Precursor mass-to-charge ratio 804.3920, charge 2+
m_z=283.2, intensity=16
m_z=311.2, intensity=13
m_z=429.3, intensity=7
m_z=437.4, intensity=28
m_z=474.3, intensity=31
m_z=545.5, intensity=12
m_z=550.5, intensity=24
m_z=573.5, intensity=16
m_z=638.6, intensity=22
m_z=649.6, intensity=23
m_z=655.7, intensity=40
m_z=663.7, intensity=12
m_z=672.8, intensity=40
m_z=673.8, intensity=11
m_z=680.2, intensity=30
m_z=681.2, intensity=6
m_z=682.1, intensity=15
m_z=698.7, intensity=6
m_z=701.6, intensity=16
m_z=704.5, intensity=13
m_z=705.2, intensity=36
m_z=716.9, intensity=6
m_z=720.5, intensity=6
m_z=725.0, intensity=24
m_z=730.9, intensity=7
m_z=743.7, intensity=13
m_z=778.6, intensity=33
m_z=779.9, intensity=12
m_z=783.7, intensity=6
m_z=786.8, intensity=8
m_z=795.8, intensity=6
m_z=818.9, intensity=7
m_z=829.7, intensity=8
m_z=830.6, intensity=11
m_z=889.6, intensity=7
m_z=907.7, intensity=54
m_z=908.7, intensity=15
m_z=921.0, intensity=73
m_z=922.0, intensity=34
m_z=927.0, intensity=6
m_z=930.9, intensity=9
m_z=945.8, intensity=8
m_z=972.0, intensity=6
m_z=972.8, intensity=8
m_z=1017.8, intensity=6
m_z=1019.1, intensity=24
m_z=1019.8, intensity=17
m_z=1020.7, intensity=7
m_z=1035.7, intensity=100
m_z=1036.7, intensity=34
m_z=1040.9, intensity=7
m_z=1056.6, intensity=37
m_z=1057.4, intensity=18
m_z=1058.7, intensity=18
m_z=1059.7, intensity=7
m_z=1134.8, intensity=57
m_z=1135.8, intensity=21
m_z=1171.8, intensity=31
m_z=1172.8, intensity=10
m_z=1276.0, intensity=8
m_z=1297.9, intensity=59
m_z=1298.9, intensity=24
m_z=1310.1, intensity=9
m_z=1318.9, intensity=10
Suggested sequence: FYYVQEDLLFDR
Match confidence: 99%
Calculated monoisotopic mass: 1606.7668 Da
Termini: one end was not made by the enzyme
Residues the ladder does not order: F1-Y2, D11-R12
What each peak is: 283.2 = a2; 311.2 = b2; 437.4 = y3; 474.3 = b3; 545.5 = a4; 550.5 = y4; 573.5 = b4; 649.6 = y10²⁺; 663.7 = y5; 701.6 = b5; 778.6 = y6; 795.8 = parent-H2O²⁺; 830.6 = b6; 889.6 = y7-H2O; 907.7 = y7; 908.7 = y7 13C; 1017.8 = y8-H2O; 1035.7 = y8; 1036.7 = y8 13C; 1058.7 = b8; 1059.7 = b8 13C; 1134.8 = y9; 1135.8 = y9 13C; 1171.8 = b9; 1172.8 = b9 13C; 1297.9 = y10; 1298.9 = y10 13C; 1318.9 = b10

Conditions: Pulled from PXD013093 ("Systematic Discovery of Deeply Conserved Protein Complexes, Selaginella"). Taxonomy: Selaginella moellendorffii. The sample: run type: fraction series; material: green tissue; extract: native protein extract, size exclusion chromatography; fraction: SEC fraction 26. The sample was digested using trypsin. Measured on Orbitrap Fusion Lumos. Fragments were measured at unit resolution, so match them within 0.5 m/z.